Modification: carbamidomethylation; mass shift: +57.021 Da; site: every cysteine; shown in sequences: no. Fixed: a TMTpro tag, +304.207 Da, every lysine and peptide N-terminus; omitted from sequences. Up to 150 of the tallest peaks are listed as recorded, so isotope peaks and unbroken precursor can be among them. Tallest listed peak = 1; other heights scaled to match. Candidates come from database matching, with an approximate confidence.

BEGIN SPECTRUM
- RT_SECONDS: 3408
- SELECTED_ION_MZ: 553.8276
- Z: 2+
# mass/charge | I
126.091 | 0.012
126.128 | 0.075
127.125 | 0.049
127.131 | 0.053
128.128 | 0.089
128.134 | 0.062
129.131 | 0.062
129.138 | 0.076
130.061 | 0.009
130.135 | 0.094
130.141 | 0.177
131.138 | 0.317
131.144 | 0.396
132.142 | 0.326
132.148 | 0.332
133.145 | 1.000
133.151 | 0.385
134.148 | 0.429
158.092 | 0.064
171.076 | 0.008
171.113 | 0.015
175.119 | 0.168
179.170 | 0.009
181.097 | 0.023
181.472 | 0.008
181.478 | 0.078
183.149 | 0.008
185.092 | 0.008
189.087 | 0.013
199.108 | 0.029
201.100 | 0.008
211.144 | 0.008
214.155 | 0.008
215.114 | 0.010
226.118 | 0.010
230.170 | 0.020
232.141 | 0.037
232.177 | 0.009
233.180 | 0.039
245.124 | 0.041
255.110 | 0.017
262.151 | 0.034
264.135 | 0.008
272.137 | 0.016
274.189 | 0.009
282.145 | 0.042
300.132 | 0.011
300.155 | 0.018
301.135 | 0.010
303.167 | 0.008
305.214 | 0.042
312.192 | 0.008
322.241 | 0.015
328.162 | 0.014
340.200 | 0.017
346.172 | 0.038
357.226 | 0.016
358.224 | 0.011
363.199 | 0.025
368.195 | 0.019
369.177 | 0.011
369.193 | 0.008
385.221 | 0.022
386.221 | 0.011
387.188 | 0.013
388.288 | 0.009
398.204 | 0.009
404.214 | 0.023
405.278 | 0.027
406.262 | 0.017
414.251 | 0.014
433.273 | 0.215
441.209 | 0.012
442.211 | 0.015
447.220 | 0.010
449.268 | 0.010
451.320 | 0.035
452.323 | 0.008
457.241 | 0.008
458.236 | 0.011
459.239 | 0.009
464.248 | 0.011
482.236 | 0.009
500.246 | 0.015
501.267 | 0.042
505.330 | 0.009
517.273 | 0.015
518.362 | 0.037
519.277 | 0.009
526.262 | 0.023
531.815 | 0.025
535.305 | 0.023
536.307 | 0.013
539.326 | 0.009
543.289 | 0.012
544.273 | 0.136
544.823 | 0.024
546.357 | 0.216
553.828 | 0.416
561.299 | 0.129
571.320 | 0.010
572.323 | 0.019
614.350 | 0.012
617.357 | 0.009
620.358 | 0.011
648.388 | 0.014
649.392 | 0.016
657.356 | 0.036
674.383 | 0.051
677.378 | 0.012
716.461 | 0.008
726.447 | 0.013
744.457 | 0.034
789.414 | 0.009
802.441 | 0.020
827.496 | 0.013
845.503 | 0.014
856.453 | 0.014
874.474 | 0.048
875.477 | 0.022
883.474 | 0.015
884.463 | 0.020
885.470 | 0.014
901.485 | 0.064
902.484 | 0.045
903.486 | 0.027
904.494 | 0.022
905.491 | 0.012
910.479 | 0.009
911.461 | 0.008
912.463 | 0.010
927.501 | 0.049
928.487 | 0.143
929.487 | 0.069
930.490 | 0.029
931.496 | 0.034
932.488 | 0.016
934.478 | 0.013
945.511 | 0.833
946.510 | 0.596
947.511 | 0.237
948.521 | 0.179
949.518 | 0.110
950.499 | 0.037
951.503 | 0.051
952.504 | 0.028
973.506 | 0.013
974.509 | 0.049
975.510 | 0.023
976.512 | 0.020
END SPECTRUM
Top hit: QLPTTSR
Match confidence: 0.99
PTMs: only the fixed ones; Calculated mass: 1105.6416 Da; Bond coverage: 6 of 6; Neutral mass: 1105.641 Da; Residues whose order the peaks leave open: none
Peak identities: y1 (175.119), y2 (262.151), y3 (363.199), y4 (464.248), y5 (561.299), y6 (674.383), b1 (433.273), b2 (546.357), b4 (744.457), b5 (845.503), y1-NH3 (158.092), y2-NH3 (245.124), y3-NH3 (346.172), y4-NH3 (447.220), y5-H2O (543.289), y5-NH3 (544.273), y6-NH3 (657.356), b4-H2O (726.447), b5-H2O (827.496), a1 (405.278), a2 (518.362), a4 (716.461), parent-H2O²⁺ (544.823), parent²⁺ (553.828), internal PTT-H2O (282.145), internal PTT (300.155), internal LPT (312.192), internal PTTS (387.188), tag ion (305.214), reporter (126.128), reporter (127.125), reporter (127.131), reporter (128.128), reporter (128.134), reporter (129.131), reporter (129.138), reporter (130.135), reporter (130.141), reporter (131.138), reporter (131.144), reporter (132.142), reporter (132.148), reporter (133.145), reporter (133.151), reporter (134.148)

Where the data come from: The study's record names Homo sapiens and Mus musculus. Recorded for this sample: run type: fraction series; material: hippocampus; tmt channels: wild type and Crbn knockout mice (4 each); fraction: 7. Proteolysis: trypsin. Spectra were recorded on Orbitrap Eclipse using HCD fragmentation.